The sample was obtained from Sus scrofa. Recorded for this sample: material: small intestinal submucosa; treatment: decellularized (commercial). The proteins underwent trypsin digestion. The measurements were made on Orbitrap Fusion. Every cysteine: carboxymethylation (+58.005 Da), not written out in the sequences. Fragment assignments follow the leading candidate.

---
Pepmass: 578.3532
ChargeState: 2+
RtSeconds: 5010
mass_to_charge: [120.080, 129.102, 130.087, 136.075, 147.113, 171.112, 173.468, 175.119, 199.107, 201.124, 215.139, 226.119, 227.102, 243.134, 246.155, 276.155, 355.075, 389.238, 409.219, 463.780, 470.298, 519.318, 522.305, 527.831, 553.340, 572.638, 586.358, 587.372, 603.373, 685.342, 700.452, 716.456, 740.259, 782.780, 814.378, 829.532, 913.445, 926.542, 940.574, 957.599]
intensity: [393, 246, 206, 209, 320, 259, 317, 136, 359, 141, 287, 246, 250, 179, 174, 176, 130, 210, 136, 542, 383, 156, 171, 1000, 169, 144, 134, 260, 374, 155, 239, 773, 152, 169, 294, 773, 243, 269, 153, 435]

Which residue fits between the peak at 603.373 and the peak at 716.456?
They sit 113.083 apart, and that matches leucine or isoleucine (L/I) (residue mass 113.084).

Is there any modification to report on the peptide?
Nope.

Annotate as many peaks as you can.
y1 = 147.113; y2 = 276.155; y3 = 389.238; y5 = 603.373; y6 = 716.456; y7 = 829.532; y8 = 957.599; y9 2+ = 527.831; b2 = 199.107; b5 = 553.340; y1-H2O = 129.102; y1-NH3 = 130.087; y8-NH3 = 940.574; y8-H2O 2+ = 470.298; y9-NH3 2+ = 519.318; a2 = 171.112; internal IT = 215.139; internal PQ = 226.119; internal LE = 243.134

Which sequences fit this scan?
{"TPQIITILEK": "99%"}

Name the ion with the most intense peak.
m/z 527.831 = y9 2+; the last 9 residues (PQIITILEK), charge 2+.

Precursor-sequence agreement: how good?
That is an error of +0.7 ppm, since the calculated m/z is 578.3528.

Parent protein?
Alpha-2-macroglobulin (A2M, A0A8D1JCS4), residues 283 to 292 (other genes whose proteins hold it: 12).